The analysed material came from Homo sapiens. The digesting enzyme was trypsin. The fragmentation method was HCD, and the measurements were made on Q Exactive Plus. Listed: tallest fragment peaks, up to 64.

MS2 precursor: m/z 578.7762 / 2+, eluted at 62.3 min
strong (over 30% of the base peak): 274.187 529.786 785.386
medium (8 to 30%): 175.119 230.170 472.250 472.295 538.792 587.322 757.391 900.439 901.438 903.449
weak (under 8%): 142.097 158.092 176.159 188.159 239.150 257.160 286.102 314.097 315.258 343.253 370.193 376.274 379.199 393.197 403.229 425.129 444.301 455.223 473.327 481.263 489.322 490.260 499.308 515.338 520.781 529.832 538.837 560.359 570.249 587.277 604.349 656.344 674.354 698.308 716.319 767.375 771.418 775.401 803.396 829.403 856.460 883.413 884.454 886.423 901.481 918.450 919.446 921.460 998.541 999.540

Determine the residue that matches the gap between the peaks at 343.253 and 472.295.
The gap comes to 129.042. The residue that fits is glutamate (E), residue mass 129.043.

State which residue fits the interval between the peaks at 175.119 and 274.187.
The peaks are 99.068 apart, matching valine (V) with residue mass 99.068.

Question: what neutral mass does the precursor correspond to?
1155.538 Da, i.e. (m/z − 1.00728) × 2.

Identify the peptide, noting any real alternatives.
[+229.1629]-LEDS[+79.9663]EVR (0.99)

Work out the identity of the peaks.
175.119 [y1+]; 274.187 [y2+]; 403.229 [y3+]; 343.253 [b1+]; 472.295 [b2+]; 587.322 [b3+]; 158.092 [y1-NH3+]; 257.160 [y2-NH3+]; 472.250 [y4-H3PO4+]; 587.277 [y5-H3PO4+]; 716.319 [y6-H3PO4+]; 656.344 [b4-H3PO4+]; 785.386 [b5-H3PO4+]; 884.454 [b6-H3PO4+]; 315.258 [a1+]; 444.301 [a2+]; 529.786 [p-H3PO4++]; 230.170 [intact tag]

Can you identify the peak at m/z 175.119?
m/z 175.119 is y1+: the last residue (R), charge 1+.